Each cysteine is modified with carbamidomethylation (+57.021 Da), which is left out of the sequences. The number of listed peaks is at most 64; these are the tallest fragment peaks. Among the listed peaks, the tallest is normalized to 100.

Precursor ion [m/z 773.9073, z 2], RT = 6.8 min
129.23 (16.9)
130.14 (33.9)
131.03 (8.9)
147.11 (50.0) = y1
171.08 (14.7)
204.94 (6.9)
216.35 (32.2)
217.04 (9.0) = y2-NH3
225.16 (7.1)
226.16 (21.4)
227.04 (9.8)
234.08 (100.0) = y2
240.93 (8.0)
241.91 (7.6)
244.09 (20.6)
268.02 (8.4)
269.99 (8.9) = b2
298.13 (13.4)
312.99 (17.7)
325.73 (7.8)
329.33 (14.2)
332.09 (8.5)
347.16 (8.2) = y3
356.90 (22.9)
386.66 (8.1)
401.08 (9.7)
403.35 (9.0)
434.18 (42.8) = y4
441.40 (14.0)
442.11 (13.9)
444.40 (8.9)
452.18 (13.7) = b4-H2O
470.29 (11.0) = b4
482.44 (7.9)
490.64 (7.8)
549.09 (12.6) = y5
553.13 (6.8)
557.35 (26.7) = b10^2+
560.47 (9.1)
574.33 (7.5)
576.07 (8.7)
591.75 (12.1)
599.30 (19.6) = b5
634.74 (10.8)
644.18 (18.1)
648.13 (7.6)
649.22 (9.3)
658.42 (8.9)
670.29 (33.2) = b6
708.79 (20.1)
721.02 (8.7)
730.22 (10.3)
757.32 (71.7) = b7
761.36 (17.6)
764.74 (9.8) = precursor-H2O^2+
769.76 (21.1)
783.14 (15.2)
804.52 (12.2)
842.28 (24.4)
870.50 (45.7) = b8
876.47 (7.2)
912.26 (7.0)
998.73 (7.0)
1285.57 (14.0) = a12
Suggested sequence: LRAEEASLQDSLSK
Probability: 99%
Molecular formula: C64H111N19O25 | Calculated monoisotopic mass: 1545.7999 Da | Error: +0.1 ppm | Intensity explained: 44% | Backbone bonds with an ion: 11 of 13 | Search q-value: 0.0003 | Measured neutral mass: 1545.800 Da | Order not shown by the fragments: L1-R2, A3-E4

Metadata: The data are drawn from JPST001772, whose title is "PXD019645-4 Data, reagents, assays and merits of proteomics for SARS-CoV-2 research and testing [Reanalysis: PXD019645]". The protein sample was treated with trypsin for digestion. Source instrument: Orbitrap Fusion Lumos. Fragments were measured at unit resolution, so match them within 0.5 m/z.